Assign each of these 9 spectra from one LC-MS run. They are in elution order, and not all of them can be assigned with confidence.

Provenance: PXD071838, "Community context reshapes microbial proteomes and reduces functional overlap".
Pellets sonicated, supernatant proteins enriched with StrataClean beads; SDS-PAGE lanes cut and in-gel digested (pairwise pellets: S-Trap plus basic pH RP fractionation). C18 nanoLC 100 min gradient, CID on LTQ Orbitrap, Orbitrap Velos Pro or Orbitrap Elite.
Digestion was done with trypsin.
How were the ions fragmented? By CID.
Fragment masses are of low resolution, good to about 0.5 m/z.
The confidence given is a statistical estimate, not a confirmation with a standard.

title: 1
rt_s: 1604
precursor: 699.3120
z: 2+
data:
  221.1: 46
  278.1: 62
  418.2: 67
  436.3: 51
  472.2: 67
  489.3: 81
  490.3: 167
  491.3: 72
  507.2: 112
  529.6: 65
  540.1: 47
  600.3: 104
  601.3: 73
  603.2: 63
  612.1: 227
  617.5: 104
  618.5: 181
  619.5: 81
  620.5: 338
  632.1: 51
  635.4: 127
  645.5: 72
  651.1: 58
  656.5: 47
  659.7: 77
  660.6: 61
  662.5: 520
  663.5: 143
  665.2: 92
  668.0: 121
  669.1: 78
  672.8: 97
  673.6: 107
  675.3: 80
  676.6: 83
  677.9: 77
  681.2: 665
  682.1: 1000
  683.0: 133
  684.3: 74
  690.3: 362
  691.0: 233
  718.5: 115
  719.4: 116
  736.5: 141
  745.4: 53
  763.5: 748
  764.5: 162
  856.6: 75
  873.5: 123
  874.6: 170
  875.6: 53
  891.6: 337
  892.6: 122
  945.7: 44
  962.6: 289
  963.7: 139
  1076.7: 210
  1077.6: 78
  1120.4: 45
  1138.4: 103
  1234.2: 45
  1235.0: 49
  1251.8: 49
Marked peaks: 418.2 b4-H2O | 436.3 b4 | 489.3 b5-H2O | 490.3 b5-NH3 or y4 | 507.2 b5 | 617.5 b6-H2O | 620.5 y11 2+ | 635.4 b6 | 645.5 y6-NH3 | 662.5 y6 | 663.5 y6 iso1 | 690.3 precursor-H2O 2+ | 718.5 b7-H2O | 719.4 b7-NH3 | 736.5 b7 | 745.4 y7-H2O | 763.5 y7 | 764.5 y7 iso1 | 873.5 y8-H2O | 874.6 y8-NH3 | 875.6 y8-NH3 iso1 | 891.6 y8 | 892.6 y8 iso1 | 945.7 y9-NH3 | 962.6 y9 | 963.7 y9 iso1 | 1076.7 y10 | 1077.6 y10 iso1 | 1138.4 b11
Assignment: GTYNAQTN(+0.98)GDDLK, likely, 80%

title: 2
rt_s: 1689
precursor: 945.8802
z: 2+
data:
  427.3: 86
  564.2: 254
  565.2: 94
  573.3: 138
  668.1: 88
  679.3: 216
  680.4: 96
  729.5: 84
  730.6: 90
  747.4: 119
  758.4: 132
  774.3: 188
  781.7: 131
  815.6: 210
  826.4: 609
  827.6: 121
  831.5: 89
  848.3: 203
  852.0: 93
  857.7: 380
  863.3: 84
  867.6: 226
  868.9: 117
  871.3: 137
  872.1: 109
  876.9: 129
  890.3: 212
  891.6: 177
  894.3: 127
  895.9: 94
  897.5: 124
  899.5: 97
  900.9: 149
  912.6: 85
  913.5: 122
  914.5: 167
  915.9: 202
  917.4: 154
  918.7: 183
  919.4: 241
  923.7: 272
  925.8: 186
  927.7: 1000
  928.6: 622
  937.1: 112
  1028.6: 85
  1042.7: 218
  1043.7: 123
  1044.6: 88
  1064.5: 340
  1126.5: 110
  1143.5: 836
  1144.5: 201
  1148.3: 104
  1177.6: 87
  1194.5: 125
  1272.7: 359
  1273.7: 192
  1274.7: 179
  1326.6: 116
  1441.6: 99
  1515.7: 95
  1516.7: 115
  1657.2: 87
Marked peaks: 564.2 y5 | 565.2 y5 iso1 | 679.3 y6 | 680.4 y6 iso1 | 747.4 b7 | 758.4 y13 2+ | 826.4 y7 | 827.6 y7 iso1 | 848.3 b8 | 857.7 y15-H2O 2+ | 1042.7 y9 | 1043.7 y9 iso1 | 1064.5 b10 | 1126.5 y10-NH3 | 1143.5 y10 | 1144.5 y10 iso1 | 1194.5 b11-NH3 | 1272.7 y11 | 1273.7 y11 iso1 | 1326.6 b12 | 1515.7 y13
Assignment: ASSENEETTDFDNTDSK picked at isotope +1, very likely, 90%
Source protein: Uncharacterized protein (SAMN02745229_02314, A0A1M5ZJ55)
Species: Butyrivibrio fibrisolvens

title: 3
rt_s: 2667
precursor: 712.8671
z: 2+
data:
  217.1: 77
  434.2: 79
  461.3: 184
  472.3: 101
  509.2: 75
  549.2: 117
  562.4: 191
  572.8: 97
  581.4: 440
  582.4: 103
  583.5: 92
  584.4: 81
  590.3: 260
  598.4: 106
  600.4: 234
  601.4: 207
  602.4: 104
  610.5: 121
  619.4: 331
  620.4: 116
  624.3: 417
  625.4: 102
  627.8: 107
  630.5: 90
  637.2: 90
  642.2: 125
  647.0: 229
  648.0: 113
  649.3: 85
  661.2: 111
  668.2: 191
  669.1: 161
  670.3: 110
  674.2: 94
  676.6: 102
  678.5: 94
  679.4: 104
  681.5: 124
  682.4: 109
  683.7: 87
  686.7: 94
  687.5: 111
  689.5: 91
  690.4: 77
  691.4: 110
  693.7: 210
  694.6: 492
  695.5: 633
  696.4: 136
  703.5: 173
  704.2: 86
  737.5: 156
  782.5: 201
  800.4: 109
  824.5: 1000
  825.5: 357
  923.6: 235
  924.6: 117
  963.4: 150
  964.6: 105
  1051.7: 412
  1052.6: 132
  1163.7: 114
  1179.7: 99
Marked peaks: 217.1 a2 | 461.3 y4 | 581.4 y10-H2O 2+ | 600.4 b5 | 624.3 y5 | 625.4 y5 iso1 | 647.0 y11 2+ | 687.5 b6 | 703.5 precursor-H2O 2+ | 737.5 y6 | 782.5 b7-H2O | 800.4 b7 | 824.5 y7 | 825.5 y7 iso1 | 923.6 y8 | 924.6 y8 iso1 | 963.4 b8 | 964.6 b8 iso1 | 1051.7 y9 | 1052.6 y9 iso1 | 1163.7 b10 | 1179.7 y10
Assignment: MLQQVSIYAENK picked at isotope +1, near certain, 99%
Source protein: Uncharacterized conserved protein, contains tandem ACT domains (SAMN02745229_01992, A0A1M5Z6Z0)
Species: Butyrivibrio fibrisolvens

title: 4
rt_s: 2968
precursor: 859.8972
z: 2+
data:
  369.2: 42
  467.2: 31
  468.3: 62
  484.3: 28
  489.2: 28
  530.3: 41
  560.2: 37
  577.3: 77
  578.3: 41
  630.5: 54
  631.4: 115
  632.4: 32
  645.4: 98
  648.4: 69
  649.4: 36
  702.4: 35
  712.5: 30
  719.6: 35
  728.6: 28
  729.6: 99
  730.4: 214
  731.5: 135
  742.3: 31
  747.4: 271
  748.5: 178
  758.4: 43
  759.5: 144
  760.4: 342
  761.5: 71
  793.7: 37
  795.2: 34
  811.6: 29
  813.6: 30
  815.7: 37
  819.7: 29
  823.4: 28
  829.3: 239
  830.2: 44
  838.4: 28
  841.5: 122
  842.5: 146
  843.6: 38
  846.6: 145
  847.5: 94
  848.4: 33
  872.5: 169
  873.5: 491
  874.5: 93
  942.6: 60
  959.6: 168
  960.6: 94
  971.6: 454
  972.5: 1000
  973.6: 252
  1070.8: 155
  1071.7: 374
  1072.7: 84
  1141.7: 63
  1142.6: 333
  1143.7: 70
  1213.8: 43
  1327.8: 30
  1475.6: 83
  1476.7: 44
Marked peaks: 489.2 b4-NH3 | 530.3 y5 | 560.2 b5-NH3 | 577.3 b5 | 630.5 b6-H2O | 631.4 b6-NH3 | 632.4 b6-NH3 iso1 | 645.4 y6 | 648.4 b6 | 649.4 b6 iso1 | 719.6 a7 | 730.4 b7-NH3 | 747.4 b7 | 760.4 y7 | 761.5 y7 iso1 | 846.6 b8 | 847.5 b8 iso1 | 873.5 y8 | 874.5 y8 iso1 | 942.6 b9-NH3 | 959.6 b9 | 960.6 b9 iso1 | 972.5 y9 | 973.6 y9 iso1 | 1071.7 y10 | 1072.7 y10 iso1 | 1142.6 y11 | 1143.7 y11 iso1 | 1213.8 y12 | 1327.8 y13
Assignment: FDENAAVVIN(+0.98)DDGNPK, likely, 70%; alternatively FDEN(+0.98)AAVVINDDGNPK, long shot, 5%

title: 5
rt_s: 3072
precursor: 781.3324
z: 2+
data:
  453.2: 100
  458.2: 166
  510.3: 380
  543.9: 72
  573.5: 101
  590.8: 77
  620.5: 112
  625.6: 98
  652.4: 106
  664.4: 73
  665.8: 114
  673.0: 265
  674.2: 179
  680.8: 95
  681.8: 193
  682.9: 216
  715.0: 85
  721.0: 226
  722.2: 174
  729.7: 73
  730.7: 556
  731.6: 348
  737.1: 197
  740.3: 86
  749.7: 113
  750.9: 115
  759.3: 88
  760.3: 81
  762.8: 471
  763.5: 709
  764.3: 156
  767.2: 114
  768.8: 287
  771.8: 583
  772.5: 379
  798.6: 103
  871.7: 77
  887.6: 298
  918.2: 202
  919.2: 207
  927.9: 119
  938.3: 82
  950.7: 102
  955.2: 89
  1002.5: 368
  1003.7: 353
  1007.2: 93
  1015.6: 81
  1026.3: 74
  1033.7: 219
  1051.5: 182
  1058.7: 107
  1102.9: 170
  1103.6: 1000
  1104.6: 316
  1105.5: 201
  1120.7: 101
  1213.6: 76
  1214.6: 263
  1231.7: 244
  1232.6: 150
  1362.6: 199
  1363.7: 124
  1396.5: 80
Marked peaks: 458.2 b4 | 510.3 y4 | 730.7 y12 2+ | 771.8 precursor-H2O 2+ | 772.5 y6 | 887.6 y7 | 1002.5 y8 | 1051.5 b9 | 1103.6 y9 | 1104.6 y9 iso1 | 1213.6 y10-H2O | 1214.6 y10-NH3 | 1231.7 y10 | 1232.6 y10 iso1 | 1362.6 y11 | 1363.7 y11 iso1
Assignment: TPMQTDDFDSFEK picked at isotope +1, near certain, 99%
Source protein: MutS domain V (SAMN02745229_01046, A0A1M5WK65)
Species: Butyrivibrio fibrisolvens

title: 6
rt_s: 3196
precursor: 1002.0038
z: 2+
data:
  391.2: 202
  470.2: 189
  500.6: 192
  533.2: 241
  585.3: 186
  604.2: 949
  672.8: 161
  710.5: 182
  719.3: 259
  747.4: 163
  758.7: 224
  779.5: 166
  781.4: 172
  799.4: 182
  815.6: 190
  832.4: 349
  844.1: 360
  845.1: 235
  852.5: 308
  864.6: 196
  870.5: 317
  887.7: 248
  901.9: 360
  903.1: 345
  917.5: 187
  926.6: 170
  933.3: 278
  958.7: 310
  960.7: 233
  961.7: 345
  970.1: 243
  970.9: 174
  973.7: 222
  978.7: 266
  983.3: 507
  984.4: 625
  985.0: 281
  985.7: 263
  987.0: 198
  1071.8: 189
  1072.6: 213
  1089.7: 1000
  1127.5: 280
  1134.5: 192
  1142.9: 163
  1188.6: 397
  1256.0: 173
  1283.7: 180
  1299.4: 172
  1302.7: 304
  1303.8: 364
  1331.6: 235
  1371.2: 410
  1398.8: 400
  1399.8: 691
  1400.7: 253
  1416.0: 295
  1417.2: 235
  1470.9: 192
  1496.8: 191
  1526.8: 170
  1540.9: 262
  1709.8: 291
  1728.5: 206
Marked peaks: 391.2 y3 | 470.2 b5-H2O | 533.2 y5 | 604.2 y6 | 719.3 y7 | 832.4 y8 | 844.1 y16 2+ | 960.7 y9 | 1072.6 y10-NH3 | 1089.7 y10 | 1188.6 y11 | 1283.7 b12 | 1302.7 y12 | 1398.8 b13 | 1496.8 y14-H2O | 1540.9 b15 | 1709.8 b17-NH3
Assignment: VSEGDVINVEKLDAAADEK picked at isotope +1, near certain, 99%
Source protein: Large ribosomal subunit protein bL21 (rplU, A0A1M5ZGJ6)
Species: Butyrivibrio fibrisolvens

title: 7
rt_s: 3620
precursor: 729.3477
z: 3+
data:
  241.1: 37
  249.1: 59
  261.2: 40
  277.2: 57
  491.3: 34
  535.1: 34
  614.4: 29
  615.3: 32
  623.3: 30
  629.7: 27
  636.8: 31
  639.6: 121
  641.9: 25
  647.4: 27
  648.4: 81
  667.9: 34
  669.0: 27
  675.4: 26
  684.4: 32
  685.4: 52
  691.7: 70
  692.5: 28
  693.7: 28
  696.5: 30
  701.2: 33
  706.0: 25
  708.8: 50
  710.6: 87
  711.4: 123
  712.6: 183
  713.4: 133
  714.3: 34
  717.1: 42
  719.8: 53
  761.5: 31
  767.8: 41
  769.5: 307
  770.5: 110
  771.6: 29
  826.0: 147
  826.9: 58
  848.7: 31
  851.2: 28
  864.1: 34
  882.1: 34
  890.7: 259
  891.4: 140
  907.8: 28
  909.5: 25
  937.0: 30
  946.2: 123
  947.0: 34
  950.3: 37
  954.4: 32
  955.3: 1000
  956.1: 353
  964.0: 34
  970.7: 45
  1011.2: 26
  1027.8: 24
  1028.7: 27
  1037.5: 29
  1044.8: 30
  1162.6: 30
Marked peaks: 261.2 y2 | 277.2 b2 | 491.3 y4 | 639.6 y11 2+ | 648.4 b5 | 712.6 y12 2+ | 761.5 b6 | 769.5 y13 2+ | 826.0 y14 2+ | 890.7 y15 2+ | 946.2 y16-H2O 2+ | 955.3 y16 2+ | 1162.6 y10
Assignment: LYEELLM(+15.99)DEEGLKDTENK picked at isotope +1, near certain, 99%
Source protein: NDP-sugar epimerase, includes UDP-GlcNAc-inverting 4,6-dehydratase FlaA1 and capsular polysaccharide biosynthesis protein EpsC (SAMN02745229_01352, A0A1M5XVI3)
Species: Butyrivibrio fibrisolvens

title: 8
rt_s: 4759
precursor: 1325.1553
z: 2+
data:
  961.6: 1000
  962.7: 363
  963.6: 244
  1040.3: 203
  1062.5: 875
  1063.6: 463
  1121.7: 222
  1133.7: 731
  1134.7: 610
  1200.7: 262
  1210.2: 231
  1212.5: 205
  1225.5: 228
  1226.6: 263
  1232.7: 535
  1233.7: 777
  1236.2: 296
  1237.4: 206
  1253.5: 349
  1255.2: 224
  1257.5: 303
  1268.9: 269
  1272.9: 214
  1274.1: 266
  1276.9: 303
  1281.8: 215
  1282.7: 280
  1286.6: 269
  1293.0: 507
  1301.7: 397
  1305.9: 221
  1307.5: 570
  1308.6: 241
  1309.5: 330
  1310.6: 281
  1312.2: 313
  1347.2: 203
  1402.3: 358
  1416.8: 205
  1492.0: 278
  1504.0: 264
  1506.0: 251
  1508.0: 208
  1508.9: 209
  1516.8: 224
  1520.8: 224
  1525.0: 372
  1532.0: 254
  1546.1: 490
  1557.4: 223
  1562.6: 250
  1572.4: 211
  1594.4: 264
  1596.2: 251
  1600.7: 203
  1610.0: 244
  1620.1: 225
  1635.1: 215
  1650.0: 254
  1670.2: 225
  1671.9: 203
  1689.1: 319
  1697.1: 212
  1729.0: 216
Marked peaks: 961.6 y9 | 962.7 y9 iso1 | 1062.5 y10 | 1063.6 y10 iso1 | 1133.7 y11 | 1134.7 y11 iso1 | 1200.7 b10-H2O | 1232.7 y12 | 1416.8 b12 | 1546.1 y15
Assignment: IQNEGWLDFDVVVATPDMMGVVGR picked at isotope +1, long shot, 30%; alternatively IQN(+0.98)EGWLDFDVVVATPDMMGVVGR, long shot, 10%

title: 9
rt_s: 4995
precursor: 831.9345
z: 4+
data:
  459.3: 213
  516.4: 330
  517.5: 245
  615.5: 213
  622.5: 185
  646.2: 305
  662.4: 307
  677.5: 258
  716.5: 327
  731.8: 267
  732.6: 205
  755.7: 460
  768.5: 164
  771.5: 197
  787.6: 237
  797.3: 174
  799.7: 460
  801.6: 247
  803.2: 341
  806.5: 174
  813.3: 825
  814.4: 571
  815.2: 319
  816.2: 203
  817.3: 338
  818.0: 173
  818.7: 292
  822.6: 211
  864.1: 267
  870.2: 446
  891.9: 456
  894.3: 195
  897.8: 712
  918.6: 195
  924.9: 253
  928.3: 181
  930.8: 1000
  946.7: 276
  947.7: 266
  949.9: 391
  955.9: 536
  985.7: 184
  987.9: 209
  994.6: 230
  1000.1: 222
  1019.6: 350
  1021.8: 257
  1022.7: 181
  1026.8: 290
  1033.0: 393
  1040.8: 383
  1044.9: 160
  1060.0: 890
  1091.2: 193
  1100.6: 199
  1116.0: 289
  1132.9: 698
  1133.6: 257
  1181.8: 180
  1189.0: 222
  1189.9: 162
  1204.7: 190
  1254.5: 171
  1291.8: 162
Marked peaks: 459.3 y4 | 516.4 y5 | 615.5 y6 | 622.5 y12 2+ | 716.5 y7 | 755.7 b20 3+ | 870.2 b23 3+ | 946.7 y9 | 955.9 b26 3+ | 1033.0 y28 3+ | 1040.8 b18 2+ | 1060.0 b29 3+ or y10 | 1132.9 b20 2+ | 1204.7 b11-NH3 | 1291.8 y23 2+
Assignment: VQVGEVEHPM(+15.99)VEGHFIQFIALETTVGAQIK picked at isotope +2, very likely, 85%
Source protein: Desulfoferrodoxin (SAMN02745229_01306, A0A1M5XSY4)
Species: Butyrivibrio fibrisolvens